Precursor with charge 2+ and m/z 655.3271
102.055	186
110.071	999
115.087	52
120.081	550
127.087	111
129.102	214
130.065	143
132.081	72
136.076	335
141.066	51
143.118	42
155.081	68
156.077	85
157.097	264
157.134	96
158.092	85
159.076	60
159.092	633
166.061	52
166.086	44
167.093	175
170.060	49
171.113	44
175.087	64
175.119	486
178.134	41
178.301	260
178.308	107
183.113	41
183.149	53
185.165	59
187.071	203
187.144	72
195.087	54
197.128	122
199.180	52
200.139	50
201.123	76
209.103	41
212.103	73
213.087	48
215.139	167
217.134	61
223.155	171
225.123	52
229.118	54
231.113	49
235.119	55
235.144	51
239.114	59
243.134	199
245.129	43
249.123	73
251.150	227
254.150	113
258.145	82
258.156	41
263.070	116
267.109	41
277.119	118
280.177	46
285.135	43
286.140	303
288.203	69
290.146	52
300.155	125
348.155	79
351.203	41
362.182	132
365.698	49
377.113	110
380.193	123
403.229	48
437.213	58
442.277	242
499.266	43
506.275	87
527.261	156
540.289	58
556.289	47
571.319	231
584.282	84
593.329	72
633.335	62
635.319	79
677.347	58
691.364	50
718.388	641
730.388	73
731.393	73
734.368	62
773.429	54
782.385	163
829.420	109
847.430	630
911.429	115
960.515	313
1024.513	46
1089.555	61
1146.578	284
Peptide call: VGELEFEALM[+15.9949]R (confidence 0.99)
PTMs: oxidation on M10
Chemical formula: C57H92N14O19S
Monoisotopic mass: 1308.6384 Da
Error: +1.0 ppm
Matched intensity: 39%
Protein match: Class II aldolase/adducin N-terminal domain-containing protein (O3P69_017612, A0AAW0TXE0)
Residues: 371-381
Species: Scylla paramamosain
Peak identities: imm. E at 102.055, imm. F at 120.081, a_2 at 129.102, b_2 at 157.097, y_1-17 at 158.092, y_1 at 175.119, a_3 at 258.145, y_2-64 at 258.156, b_3 at 286.140, y_4-64 at 442.277, y_4 at 506.275, y_5-64 at 571.319, y_5 at 635.319, y_6-64 at 718.388, y_6 at 782.385, y_7-64 at 847.430, y_7 at 911.429, y_8-64 at 960.515, y_8 at 1024.513, y_9-64 at 1089.555, y_10-64 at 1146.578

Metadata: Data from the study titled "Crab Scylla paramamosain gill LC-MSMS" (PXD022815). The analysed material came from Scylla paramamosain. Protein cleavage by trypsin. Precursors were fragmented using HCD; instrument: Orbitrap Fusion Lumos.